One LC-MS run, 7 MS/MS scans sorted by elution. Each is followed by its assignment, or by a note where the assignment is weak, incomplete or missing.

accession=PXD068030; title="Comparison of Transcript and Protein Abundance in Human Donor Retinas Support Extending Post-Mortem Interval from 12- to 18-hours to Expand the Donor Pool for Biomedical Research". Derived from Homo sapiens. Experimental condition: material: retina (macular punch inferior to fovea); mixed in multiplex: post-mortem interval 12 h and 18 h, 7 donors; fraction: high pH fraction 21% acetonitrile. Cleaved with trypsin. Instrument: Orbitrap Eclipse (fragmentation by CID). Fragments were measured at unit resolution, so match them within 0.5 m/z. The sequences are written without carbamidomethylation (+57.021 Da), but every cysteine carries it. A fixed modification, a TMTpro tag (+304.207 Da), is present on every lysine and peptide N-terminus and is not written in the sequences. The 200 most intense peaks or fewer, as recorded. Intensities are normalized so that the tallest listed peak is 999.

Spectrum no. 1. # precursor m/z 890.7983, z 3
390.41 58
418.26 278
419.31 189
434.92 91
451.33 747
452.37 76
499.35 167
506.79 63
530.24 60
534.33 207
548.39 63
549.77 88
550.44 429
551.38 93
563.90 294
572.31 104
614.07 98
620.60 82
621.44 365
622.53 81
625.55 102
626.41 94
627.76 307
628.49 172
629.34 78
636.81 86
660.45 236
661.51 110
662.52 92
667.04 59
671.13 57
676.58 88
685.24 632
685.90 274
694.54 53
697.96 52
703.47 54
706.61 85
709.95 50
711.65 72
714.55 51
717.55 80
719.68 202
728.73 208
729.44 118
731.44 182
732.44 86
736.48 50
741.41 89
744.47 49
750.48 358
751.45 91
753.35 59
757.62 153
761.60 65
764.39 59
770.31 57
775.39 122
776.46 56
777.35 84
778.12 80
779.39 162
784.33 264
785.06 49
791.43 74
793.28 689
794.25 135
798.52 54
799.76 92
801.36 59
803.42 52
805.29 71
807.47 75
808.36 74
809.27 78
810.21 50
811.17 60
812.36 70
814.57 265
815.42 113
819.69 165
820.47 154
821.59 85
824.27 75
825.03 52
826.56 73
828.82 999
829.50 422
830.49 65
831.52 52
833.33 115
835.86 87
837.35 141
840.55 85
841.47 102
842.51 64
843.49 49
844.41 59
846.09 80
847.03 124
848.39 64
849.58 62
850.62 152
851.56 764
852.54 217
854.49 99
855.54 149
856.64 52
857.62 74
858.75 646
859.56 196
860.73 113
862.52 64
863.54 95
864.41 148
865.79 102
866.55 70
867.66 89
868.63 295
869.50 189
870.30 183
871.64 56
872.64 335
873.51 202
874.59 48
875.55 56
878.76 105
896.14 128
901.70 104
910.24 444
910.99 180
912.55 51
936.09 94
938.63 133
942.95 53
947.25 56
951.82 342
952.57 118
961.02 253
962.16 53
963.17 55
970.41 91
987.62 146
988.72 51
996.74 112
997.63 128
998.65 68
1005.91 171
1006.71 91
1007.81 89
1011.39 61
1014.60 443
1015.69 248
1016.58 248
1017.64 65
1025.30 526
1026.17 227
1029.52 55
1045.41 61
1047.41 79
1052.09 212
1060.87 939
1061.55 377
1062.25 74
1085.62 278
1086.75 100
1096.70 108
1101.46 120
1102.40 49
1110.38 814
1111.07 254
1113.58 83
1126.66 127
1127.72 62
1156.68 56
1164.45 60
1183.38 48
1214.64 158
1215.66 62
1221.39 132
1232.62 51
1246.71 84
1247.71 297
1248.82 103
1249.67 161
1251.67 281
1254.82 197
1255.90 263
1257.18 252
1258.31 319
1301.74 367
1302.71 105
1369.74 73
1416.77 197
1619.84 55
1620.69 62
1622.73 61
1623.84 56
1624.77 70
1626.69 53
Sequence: LLEAHEEQN[Deamidated]SEAYTEAVK
Confidence: 95%
Alternative assignments: none in contention
Chemical formula: C104[13C]14H186N24[15N]4O41
Calculated monoisotopic mass: 2669.3681 Da
Bonds covered: 16 of 17
Measured neutral mass: 2669.373 Da
Identified fragments: 828.82: b12++; 1060.87: b16++; 1110.38: b17++; 851.56: y5+; 451.33: y1+; 793.28: b11++; 685.24: b9++; 1025.30: b15++; 910.24: b13++; 1014.60: y6+; 550.44: y2+; 1301.74: y9+; 621.44: y3+; 750.48: y4+; 627.76: b8++; 868.63: b5+; 563.90: b7++; 1085.62: y7+; 418.26: b1+; 961.02: b14++; 1015.69: y6+ isotope; 660.45: b3+; 852.54: y5+ isotope; 1416.77: y10+; 869.50: b5+ isotope; 731.44: b4+; 1005.91: y15++; 499.35: b6++; 1214.64: y8+; 837.35: y12++; 997.63: b6+; 1126.66: b7+; 661.51: b3+ isotope; 1302.71: y9+ isotope; 1086.75: y7+ isotope; 551.38: y2+ isotope; 751.45: y4+ isotope; 434.92: b5++; 970.41: y14++; 840.55: a5+; 622.53: y3+ isotope; 452.37: y1+ isotope; 1369.74: b9+; 998.65: b6+ isotope; 1127.72: b7+ isotope; 1215.66: y8+ isotope; 390.41: a1+

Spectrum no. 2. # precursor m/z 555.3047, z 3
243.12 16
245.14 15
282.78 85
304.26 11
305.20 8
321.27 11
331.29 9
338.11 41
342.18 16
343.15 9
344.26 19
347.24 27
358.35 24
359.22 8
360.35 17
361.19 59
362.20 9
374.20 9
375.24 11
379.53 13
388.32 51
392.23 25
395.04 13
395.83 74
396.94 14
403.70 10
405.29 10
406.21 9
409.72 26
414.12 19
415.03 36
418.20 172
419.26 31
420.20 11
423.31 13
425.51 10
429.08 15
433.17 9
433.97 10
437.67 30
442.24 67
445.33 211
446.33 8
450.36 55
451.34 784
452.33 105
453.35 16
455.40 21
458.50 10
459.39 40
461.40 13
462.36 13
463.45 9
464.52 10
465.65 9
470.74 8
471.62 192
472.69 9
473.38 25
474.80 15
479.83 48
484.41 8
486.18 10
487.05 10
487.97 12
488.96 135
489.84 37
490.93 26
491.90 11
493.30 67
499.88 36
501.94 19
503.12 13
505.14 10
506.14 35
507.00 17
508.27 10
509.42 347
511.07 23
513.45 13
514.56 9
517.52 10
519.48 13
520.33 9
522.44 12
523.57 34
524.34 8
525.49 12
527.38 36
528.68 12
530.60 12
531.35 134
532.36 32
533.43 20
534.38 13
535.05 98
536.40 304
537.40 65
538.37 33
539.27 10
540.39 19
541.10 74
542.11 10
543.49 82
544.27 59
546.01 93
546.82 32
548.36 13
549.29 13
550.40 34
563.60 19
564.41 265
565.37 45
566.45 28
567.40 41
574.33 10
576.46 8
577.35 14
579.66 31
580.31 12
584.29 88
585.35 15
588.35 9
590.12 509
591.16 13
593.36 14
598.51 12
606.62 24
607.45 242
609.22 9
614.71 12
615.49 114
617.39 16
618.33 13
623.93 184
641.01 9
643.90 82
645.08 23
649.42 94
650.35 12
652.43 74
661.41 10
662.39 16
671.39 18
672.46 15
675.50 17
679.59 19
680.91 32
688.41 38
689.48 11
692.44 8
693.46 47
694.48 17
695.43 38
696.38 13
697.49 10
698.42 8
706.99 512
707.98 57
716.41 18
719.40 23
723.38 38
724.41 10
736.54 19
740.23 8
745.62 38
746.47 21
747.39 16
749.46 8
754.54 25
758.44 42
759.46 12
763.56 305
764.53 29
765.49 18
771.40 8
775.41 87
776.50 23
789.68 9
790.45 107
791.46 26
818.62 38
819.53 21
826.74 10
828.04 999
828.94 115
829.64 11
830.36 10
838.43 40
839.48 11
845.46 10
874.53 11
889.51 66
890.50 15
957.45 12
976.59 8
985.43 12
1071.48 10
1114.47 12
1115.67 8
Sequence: DLEGAVSR[Deamidated]LGGER
Confidence: 40%
Alternative assignments: other, probability 60%
Measured neutral mass: 1662.892 Da
Identified fragments: 445.33: b6++; 623.93: b9++; 418.20: y4+; 488.96: b7++; 531.35: y5+; 790.45: b5+; 775.41: y7+; 889.51: b6+; 361.19: y3+; 388.32: y7++; 688.41: y6+; 532.36: y5+ isotope; 680.91: b11++; 419.26: y4+ isotope; 791.46: b5+ isotope; 392.23: a1+; 473.38: y9++; 719.40: b4+; 776.50: y7+ isotope; 890.50: b6+ isotope; 689.48: y6+ isotope; 362.20: y3+ isotope

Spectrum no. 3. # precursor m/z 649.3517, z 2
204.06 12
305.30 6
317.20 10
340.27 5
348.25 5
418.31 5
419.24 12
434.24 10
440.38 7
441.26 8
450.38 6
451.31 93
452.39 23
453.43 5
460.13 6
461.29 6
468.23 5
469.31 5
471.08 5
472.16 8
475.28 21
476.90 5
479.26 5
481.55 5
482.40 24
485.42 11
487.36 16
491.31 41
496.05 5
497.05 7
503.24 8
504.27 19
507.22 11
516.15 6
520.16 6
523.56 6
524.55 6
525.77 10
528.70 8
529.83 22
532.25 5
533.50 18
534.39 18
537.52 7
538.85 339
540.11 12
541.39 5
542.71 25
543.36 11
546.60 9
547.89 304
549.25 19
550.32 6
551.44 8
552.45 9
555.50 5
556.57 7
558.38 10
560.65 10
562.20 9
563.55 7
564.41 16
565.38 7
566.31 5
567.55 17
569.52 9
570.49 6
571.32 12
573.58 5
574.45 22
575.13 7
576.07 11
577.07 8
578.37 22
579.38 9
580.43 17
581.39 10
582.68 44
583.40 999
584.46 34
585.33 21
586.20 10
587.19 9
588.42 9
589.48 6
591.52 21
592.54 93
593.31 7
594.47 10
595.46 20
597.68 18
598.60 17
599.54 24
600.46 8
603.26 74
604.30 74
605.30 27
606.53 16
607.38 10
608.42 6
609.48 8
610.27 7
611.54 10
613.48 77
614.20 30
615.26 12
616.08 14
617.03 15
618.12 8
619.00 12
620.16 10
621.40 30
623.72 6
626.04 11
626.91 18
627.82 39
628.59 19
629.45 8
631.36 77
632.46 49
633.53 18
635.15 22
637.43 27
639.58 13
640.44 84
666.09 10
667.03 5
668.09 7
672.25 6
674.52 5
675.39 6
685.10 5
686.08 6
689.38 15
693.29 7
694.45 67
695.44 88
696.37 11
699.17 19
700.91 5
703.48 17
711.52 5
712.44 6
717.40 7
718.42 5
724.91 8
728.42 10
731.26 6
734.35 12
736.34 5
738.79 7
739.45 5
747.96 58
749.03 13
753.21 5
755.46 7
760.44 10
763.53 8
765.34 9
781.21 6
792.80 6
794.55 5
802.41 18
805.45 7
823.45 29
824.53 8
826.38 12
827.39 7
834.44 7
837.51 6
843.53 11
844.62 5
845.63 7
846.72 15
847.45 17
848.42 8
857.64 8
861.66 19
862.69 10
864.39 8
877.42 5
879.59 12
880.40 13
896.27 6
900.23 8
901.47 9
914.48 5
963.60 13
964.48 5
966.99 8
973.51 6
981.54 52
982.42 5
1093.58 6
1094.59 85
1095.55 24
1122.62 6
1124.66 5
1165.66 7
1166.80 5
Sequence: EFIEGTLAN
Confidence: 85%
Alternative assignments: other, probability 15%
Chemical formula: C52[13C]7H93N11[15N]2O19
Calculated monoisotopic mass: 1296.6886 Da
Bonds covered: 4 of 8
Measured neutral mass: 1296.689 Da
Specificity: one end was not made by the enzyme
Identified fragments: 1094.59: b7+; 640.44: prec-H2O++; 694.45: b3+; 981.54: b6+; 823.45: b4+; 1095.55: b7+ isotope; 475.28: y5+; 824.53: b4+ isotope; 982.42: b6+ isotope

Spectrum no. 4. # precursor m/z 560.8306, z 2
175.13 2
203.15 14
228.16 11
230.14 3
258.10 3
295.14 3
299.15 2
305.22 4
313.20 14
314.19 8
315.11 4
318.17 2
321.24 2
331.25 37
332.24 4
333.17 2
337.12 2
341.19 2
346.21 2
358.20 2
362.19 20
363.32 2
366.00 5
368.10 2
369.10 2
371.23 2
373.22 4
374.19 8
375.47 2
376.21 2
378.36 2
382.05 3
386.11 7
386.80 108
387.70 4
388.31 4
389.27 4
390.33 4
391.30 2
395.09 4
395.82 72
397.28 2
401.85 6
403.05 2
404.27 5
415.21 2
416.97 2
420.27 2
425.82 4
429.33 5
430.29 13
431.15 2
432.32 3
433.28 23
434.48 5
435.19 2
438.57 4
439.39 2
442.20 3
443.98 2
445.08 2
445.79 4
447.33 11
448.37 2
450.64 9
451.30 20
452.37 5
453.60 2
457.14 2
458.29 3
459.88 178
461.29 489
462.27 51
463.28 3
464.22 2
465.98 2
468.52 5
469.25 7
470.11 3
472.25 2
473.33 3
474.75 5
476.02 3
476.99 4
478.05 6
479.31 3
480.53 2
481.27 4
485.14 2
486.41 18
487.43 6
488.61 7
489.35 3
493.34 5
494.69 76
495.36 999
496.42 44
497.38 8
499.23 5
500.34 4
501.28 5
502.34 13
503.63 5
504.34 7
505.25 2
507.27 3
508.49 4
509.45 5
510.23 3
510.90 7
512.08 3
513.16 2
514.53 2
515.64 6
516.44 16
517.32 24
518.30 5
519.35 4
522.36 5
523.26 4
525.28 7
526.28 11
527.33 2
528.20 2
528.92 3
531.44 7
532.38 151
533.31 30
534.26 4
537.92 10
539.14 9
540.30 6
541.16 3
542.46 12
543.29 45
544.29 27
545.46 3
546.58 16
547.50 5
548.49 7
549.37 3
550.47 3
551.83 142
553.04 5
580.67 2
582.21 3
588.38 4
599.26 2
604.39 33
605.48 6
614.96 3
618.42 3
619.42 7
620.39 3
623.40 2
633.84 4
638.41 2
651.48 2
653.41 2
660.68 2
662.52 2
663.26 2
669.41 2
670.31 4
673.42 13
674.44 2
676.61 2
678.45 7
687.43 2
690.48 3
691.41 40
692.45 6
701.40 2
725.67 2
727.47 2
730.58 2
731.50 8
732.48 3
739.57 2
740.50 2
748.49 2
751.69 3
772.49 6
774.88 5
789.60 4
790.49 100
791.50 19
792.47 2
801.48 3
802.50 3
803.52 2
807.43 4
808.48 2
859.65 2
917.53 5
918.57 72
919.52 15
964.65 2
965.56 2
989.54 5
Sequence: DLASVQAL
Confidence: 90%
Alternative assignments: none in contention
Chemical formula: C43[13C]7H86N10[15N]2O16
Calculated monoisotopic mass: 1119.6460 Da
Bonds covered: 5 of 7
Measured neutral mass: 1119.647 Da
Specificity: one end was not made by the enzyme
Identified fragments: 551.83: prec-H2O++; 790.49: b5+; 918.57: b6+; 691.41: b4+; 331.25: y3+; 604.39: b3+; 533.31: b2+; 517.32: y5+; 791.50: b5+ isotope; 919.52: b6+ isotope; 692.45: b4+ isotope; 605.48: b3+ isotope; 518.30: y5+ isotope; 534.26: b2+ isotope

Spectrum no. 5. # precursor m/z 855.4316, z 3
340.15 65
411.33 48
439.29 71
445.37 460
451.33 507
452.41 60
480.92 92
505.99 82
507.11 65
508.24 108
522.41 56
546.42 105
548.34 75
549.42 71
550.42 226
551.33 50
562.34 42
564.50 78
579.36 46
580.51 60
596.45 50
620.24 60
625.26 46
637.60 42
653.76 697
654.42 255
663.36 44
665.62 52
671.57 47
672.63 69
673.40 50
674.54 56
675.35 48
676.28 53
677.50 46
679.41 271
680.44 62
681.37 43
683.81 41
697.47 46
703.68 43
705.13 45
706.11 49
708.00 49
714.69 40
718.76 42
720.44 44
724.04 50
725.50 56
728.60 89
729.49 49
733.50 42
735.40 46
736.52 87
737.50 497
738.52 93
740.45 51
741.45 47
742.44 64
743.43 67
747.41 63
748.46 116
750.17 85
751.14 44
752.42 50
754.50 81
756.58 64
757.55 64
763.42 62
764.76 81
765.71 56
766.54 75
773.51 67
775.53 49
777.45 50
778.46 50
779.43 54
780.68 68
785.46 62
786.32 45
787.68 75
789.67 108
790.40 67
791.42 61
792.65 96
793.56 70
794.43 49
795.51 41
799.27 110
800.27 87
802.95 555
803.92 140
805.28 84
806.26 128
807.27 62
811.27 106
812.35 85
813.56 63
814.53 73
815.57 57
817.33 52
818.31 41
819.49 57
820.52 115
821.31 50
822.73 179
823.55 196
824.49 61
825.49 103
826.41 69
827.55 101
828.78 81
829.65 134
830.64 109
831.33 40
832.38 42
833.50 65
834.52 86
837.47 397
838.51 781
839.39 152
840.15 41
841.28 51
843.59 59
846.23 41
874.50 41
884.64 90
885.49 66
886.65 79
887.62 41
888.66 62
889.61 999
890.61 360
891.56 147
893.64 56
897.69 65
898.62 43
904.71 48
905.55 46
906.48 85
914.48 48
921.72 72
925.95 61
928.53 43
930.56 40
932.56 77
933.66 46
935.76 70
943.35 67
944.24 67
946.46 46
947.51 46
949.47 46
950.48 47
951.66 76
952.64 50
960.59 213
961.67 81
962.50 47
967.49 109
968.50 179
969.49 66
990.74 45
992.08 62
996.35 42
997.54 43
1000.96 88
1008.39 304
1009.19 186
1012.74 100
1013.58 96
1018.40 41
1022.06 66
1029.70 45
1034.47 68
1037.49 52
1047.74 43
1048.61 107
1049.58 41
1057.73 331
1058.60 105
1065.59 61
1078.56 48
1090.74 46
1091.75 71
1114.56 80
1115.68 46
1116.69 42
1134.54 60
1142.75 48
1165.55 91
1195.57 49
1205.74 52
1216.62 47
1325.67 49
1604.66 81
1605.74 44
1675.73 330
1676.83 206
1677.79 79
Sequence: AANDAGYFN[Deamidated]DEMAPIEVK
Confidence: 70%
Alternative assignments: AAN[Deamidated]DAGYFNDEMAPIEVK, probability 25%
The site of the modification is ambiguous.
Measured neutral mass: 2563.273 Da
Identified fragments, taking the likeliest candidate: 889.61: y5+; 838.51: b13++; 802.95: b12++; 451.33: y1+; 737.50: b11++; 445.37: y5++; 890.61: y5+ isotope; 1057.73: b17++; 1675.73: b13+; 1008.39: b16++; 679.41: y3+; 550.42: y2+; 960.59: y6+; 1676.83: b13+ isotope; 799.27: y11++; 967.49: b7+; 1048.61: b17-H2O++; 546.42: y7++; 792.65: y4+; 480.92: y6++; 1604.66: b12+; 961.67: y6+ isotope; 1114.56: b8+; 747.41: b5+; 680.44: y3+ isotope; 452.41: y1+ isotope; 676.28: b4+; 551.33: y2+ isotope; 1115.68: b8+ isotope; 1605.74: b12+ isotope

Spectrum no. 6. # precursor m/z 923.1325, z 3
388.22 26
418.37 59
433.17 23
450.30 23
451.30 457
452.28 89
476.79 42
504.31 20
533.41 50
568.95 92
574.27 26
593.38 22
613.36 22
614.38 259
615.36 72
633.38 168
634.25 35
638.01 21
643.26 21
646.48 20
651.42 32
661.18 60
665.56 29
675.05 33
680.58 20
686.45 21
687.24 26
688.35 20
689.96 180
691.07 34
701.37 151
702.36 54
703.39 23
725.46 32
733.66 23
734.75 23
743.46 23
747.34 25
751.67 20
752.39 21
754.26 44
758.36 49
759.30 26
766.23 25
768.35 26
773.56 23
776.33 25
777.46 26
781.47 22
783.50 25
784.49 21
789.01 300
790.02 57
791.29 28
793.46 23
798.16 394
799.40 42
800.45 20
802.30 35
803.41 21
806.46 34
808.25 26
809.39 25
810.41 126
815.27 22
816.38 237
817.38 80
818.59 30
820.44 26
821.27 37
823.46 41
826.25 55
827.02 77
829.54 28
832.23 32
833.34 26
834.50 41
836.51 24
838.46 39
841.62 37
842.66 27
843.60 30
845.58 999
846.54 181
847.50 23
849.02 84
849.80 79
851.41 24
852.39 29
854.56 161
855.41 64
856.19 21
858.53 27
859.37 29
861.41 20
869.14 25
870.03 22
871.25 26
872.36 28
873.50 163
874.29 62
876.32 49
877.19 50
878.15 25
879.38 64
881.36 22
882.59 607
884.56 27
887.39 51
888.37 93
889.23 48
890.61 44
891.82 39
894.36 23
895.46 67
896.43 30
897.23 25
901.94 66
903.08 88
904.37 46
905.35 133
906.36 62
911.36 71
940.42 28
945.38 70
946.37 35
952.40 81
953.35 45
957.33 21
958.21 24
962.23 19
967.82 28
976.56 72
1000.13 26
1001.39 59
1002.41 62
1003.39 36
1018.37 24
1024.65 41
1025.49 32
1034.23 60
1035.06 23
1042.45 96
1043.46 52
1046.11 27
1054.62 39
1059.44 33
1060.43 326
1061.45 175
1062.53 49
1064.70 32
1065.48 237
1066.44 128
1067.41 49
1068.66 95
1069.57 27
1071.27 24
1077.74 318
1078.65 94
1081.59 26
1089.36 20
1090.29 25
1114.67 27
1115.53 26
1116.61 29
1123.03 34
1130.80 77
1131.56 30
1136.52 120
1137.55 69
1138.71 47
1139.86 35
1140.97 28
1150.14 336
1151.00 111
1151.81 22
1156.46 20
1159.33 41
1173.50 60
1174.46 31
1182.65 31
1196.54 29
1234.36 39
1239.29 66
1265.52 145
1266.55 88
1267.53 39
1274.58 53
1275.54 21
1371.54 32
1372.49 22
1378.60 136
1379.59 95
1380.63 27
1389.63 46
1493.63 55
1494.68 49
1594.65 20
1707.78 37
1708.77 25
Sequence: QAFDDAIAELDTLN[Deamidated]EDSYK
Confidence: 85%
Alternative assignments: other, probability 15%
Chemical formula: C109[13C]14H189N23[15N]4O44
Calculated monoisotopic mass: 2766.3733 Da
Bonds covered: 16 of 18
Measured neutral mass: 2766.376 Da
Identified fragments: 845.58: b13-H2O++; 451.30: y1+; 798.16: b12++; 1150.14: b18-H2O++; 1060.43: y6+; 1077.74: b17++; 789.01: b12-H2O++; 614.38: y2+; 1065.48: b7+; 816.38: y4+; 689.96: b10++; 1061.45: y6+ isotope; 633.38: b9++ or b3-H2O+; 854.56: b13++; 701.37: y3+; 1265.52: b9+; 1378.60: b10+; 1066.44: b7+ isotope; 1136.52: b8+; 1042.45: y6-H2O+; 1068.66: b17-H2O++; 1379.59: b10+ isotope; 568.95: b8++; 452.28: y1+ isotope; 1266.55: b9+ isotope; 903.08: b14-H2O++; 952.40: b6+; 817.38: y4+ isotope; 615.36: y2+ isotope; 945.38: y5+; 1137.55: b8+ isotope; 1173.50: y7+; 1493.63: b11+; 702.36: y3+ isotope; 1274.58: y8+; 1494.68: b11+ isotope; 1389.63: y9+; 953.35: b6+ isotope; 1707.78: b13+; 946.37: y5+ isotope; 1174.46: y7+ isotope; 1708.77: b13+ isotope; 433.17: b1+; 881.36: b5+; 1275.54: y8+ isotope; 1594.65: b12+; 504.31: b2+

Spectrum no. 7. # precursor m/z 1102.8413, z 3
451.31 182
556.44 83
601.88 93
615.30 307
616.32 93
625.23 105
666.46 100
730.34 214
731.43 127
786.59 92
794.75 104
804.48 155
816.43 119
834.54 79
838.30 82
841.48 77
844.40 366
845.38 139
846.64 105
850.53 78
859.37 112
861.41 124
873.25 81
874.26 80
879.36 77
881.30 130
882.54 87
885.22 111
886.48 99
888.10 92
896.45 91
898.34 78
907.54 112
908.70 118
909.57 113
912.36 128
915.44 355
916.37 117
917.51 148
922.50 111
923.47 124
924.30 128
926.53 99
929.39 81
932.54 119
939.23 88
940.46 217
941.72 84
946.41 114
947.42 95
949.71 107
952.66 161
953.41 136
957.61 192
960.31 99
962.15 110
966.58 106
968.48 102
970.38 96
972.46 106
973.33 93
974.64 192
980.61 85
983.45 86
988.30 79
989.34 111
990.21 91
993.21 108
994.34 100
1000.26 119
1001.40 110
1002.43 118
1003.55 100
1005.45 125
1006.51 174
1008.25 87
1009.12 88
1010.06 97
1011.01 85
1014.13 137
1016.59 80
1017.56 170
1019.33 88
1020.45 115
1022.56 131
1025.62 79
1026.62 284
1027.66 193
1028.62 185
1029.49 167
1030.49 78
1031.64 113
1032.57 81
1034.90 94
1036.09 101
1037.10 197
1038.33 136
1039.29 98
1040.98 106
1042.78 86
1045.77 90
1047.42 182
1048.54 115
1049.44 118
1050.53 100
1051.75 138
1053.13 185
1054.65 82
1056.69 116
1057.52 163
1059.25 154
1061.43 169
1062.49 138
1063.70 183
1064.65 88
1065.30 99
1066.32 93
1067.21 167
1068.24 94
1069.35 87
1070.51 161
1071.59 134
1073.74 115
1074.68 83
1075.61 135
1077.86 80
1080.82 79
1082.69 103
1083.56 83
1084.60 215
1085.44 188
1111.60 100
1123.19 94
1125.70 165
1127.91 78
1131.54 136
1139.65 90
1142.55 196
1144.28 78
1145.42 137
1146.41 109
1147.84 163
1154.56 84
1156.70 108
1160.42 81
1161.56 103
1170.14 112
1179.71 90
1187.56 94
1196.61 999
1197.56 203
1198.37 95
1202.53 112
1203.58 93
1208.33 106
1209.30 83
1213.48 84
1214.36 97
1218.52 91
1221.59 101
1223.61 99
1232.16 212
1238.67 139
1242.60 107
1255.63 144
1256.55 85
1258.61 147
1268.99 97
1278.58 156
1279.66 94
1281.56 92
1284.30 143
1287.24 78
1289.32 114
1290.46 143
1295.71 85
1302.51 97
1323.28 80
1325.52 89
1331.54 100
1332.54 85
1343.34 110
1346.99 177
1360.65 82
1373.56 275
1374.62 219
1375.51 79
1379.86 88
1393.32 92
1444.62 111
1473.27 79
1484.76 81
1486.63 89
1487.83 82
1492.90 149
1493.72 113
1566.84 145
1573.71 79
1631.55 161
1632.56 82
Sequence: SDFEEN[Deamidated]GSMDN[Deamidated]VCLFLNLANDPTIER
Confidence: 85%
Alternative assignments: other, probability 15%
Chemical formula: C134[13C]7H217N33[15N]2O52S2
Calculated monoisotopic mass: 3305.5029 Da
Bonds covered: 11 of 25
Measured neutral mass: 3305.502 Da
Identified fragments: 1196.61: b18++; 844.40: y7+; 915.44: y8+; 615.30: y5+; 1026.62: b15++; 730.34: y6+; 1232.16: b19++; 1142.55: y10+; 1566.84: b25++; 1255.63: y11+; 845.38: y7+ isotope; 912.36: b5+; 731.43: y6+ isotope; 916.37: y8+ isotope; 1302.51: b9+; 616.32: y5+ isotope; 888.10: y15++; 896.45: b13++; 1256.55: y11+ isotope; 898.34: y8-NH3+